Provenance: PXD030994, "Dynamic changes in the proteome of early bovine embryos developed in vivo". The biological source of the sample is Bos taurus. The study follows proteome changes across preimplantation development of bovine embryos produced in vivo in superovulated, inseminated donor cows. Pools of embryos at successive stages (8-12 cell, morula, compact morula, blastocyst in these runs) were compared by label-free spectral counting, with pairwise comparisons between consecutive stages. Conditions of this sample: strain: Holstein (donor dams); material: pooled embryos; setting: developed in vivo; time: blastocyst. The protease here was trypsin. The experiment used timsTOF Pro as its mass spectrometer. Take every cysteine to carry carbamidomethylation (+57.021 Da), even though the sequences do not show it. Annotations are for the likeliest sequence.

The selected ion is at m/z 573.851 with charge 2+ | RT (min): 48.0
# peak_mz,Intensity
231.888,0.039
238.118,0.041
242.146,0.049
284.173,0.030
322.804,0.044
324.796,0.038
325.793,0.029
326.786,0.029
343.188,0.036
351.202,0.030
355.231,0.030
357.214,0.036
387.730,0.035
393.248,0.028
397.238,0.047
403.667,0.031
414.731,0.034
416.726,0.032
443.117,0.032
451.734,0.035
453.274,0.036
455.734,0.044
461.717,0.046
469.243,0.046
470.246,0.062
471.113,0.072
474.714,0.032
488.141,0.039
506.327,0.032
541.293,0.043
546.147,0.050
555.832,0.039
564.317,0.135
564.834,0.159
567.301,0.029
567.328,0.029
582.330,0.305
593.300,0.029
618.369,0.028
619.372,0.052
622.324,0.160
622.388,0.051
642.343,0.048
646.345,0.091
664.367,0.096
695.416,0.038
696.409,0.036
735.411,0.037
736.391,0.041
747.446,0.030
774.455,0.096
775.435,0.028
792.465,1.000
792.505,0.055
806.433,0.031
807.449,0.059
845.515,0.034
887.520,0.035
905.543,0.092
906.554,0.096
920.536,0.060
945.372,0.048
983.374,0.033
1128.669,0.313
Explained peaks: b2 at 242.146 | y2 at 284.173 | b3 at 355.231 | y8(2+) at 453.274 | y4 at 469.243 | p-H2O(2+) at 564.834 | y5 at 582.330 | y6 at 695.416 | y7-NH3 at 775.435 | y7 at 792.465 | b7 at 792.505 | b8-H2O at 845.515 | y8 at 905.543 | y8+i at 906.554
Likeliest peptide: QLLPLLNAHK (99%)
Explained intensity: 43%
Cleavages seen: 7 of 9
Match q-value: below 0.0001
Source protein: Tartrate-resistant acid phosphatase type 5 (ACP5, E1B8A0)
Protein positions: 229-238
Protein's organism: Bos taurus